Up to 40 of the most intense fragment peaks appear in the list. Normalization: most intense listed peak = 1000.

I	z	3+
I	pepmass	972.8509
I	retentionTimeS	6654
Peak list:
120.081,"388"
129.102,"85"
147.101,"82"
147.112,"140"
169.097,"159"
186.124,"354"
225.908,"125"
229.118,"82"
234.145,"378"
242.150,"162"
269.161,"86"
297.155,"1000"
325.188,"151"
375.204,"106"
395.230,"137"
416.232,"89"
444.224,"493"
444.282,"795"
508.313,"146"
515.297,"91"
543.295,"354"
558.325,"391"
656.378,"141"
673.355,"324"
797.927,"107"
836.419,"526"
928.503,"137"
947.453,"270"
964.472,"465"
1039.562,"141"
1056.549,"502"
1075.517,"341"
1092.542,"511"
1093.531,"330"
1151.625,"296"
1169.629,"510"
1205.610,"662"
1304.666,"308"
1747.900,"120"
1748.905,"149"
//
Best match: QLLGISSVEEIPAQFVLQQYDNPLSK (confidence 0.99)
Monoisotopic mass: 2915.5280 Da
Error: +1.0 ppm
Matched intensity: 87%
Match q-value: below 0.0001
Organism: Solanum lycopersicum
Observed mass: 2915.531 Da
Matched peaks: 147.112 y1, 234.145 y2, 444.282 y4, 558.325 y5, 673.355 y6, 836.419 y7, 964.472 y8, 1092.542 y9, 1205.610 y10, 1304.666 y11, 1747.900 y15, 242.150 b2, 1056.549 b10, 1169.629 b11, 129.102 y1-H2O, 947.453 y8-NH3, 1075.517 y9-NH3, 395.230 b4-NH3, 508.313 b5-NH3, 1151.625 b11-H2O, 169.097 internal-PA, 229.118 internal-VE, 297.155 internal-PAQ, 325.188 internal-NPL, 375.204 internal-QFV, 444.224 internal-PAQF, 543.295 internal-PAQFV, 656.378 internal-PAQFVL, 120.081 immonium F, 1748.905 y15 M+1

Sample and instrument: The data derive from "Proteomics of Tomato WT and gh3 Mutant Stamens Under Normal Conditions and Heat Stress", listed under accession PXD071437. This one is from Solanum lycopersicum. Protease used: trypsin. The experiment used Q Exactive as its mass spectrometer.